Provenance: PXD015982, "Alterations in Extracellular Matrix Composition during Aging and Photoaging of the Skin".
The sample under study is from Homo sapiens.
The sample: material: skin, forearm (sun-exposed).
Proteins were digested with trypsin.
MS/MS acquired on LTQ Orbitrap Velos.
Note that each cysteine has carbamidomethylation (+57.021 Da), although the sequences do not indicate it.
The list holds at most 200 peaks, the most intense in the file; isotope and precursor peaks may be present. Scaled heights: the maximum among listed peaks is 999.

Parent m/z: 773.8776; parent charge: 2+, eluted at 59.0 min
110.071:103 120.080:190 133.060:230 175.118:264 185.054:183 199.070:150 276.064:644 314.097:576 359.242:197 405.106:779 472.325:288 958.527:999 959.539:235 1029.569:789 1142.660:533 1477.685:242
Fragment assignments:
175.118: y(1) +R
359.242: y(3) +LA
472.325: y(4) +L
958.527: y(9)
1029.569: y(10) +A
1142.660: y(11) +L
276.064: b(2) +DC
405.106: b(3) +E
Putative peptide: DCELAGSVQDLLAR
Confidence: 0.99
PTMs: only the fixed ones
Formula: C63H107N19O24S
Share of listed intensity explained: 70%
Bond coverage: 7 of 13
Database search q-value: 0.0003
Taxon: Homo sapiens
Measured neutral mass: 1545.741 Da
Residues whose order the peaks leave open: D1-C2, G6-D10, L12-A13